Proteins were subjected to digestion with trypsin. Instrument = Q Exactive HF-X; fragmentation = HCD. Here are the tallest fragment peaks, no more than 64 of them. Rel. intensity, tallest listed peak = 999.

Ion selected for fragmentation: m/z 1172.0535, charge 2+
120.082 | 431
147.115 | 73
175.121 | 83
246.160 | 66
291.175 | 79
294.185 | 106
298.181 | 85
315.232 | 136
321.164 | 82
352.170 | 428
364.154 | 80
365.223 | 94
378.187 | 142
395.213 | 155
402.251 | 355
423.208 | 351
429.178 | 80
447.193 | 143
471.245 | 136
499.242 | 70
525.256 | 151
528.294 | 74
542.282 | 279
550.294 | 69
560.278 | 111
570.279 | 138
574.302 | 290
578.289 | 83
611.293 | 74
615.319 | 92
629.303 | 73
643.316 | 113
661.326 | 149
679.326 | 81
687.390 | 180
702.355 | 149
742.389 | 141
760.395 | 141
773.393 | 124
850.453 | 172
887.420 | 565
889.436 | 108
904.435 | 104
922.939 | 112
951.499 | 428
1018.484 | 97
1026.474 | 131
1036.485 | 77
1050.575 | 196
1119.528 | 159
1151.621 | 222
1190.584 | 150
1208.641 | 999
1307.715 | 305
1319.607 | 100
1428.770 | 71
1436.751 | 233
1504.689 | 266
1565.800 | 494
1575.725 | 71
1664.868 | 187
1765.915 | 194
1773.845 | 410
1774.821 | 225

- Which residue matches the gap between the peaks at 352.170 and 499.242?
  They sit 147.072 apart, and that matches phenylalanine (F) (residue mass 147.068).

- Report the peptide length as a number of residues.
  It has 22 residues.

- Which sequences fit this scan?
  FGFFAPTAGQEASQMASSYAFK (very strong, 99%)

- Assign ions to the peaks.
  147.115 -> y1, 294.185 -> y2, 365.223 -> y3, 528.294 -> y4, 615.319 -> y5, 702.355 -> y6, 773.393 -> y7, 904.435 -> y8, 1119.528 -> y10, 1319.607 -> y12, 1504.689 -> y14, 1575.725 -> y15, 1773.845 -> y17, 887.420 -> y17^2+, 922.939 -> y18^2+, 352.170 -> b3, 499.242 -> b4, 570.279 -> b5, 471.245 -> a4, 542.282 -> a5, 423.208 -> internal-GFFA, 120.082 -> Imm-F
Apparently also in the isolation window: FDTTLTVEEVGTVTYLGDGVAR, charge 2, m/z 1172.11; its peaks: 175.121 -> y1, 246.160 -> y2, 364.154 -> b3, 402.251 -> y4, 574.302 -> y6, 578.289 -> b5, 687.390 -> y7, 850.453 -> y8, 951.499 -> y9, 1050.575 -> y10, 1151.621 -> y11, 1208.641 -> y12, 1307.715 -> y13, 1436.751 -> y14, 1565.800 -> y15, 1664.868 -> y16, 1765.915 -> y17